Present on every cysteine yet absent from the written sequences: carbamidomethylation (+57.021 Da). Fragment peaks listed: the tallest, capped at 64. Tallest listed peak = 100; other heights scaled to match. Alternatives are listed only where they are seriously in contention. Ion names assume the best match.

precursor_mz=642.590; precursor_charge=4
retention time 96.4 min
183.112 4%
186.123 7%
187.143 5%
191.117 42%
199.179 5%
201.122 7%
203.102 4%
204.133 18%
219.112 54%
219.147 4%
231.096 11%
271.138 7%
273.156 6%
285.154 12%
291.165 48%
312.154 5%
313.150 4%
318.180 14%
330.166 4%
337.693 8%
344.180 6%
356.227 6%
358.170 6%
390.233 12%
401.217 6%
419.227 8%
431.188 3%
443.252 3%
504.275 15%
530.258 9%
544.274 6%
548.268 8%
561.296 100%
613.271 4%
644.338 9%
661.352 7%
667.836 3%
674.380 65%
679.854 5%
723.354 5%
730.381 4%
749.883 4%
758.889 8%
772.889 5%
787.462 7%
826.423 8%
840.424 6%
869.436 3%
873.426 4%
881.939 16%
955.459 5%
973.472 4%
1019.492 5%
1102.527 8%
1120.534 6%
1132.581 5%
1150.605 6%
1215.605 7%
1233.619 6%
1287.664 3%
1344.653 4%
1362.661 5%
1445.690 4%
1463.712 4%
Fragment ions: 183.112 is internal-VT-H2O | 186.123 is y2-H2O | 191.117 is a2 | 201.122 is internal-VT | 203.102 is internal-TE-CO | 204.133 is y2 | 219.112 is b2 | 231.096 is internal-TE | 271.138 is internal-GNV | 273.156 is y3-H2O | 285.154 is internal-IGN | 291.165 is y3 | 312.154 is internal-VTE-H2O | 318.180 is b3 | 330.166 is internal-VTE | 337.693 is y7 2+ | 344.180 is internal-TEL | 358.170 is internal-GNVS | 390.233 is y4 | 401.217 is b4-H2O | 419.227 is b4 | 504.275 is y5 | 530.258 is b5-H2O | 544.274 is y6-NH3 | 548.268 is b5 | 561.296 is y6 | 644.338 is b11 2+ | 661.352 is b6 | 674.380 is y7 | 679.854 is b12 2+ | 730.381 is b13 2+ | 749.883 is b14-H2O 2+ | 758.889 is b14 2+ | 787.462 is y8 | 840.424 is b15 2+ | 881.939 is b16-H2O 2+ | 1150.605 is b10 | 1287.664 is b11
Possible sequences:
  AFVTELFDKVHATGYTIIGNVSGK | 99%
Mods: none; Molecular formula: C118H183N29O35; Intensity explained: 82%; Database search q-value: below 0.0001; Protein match: Nitrogen regulatory protein P-II (glnB, A0A0K2GJU3); Precursor neutral mass: 2566.331 Da; Residues whose order the peaks leave open: A1-F2, F7-V10, G23-K24

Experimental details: The sample analysed here came from Nitrospira moscoviensis. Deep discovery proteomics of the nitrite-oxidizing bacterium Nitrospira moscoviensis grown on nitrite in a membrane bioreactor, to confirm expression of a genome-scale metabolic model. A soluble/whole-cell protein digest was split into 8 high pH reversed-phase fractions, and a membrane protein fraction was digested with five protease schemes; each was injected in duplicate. Proteolysis: trypsin. Note that the instrument was Q Exactive.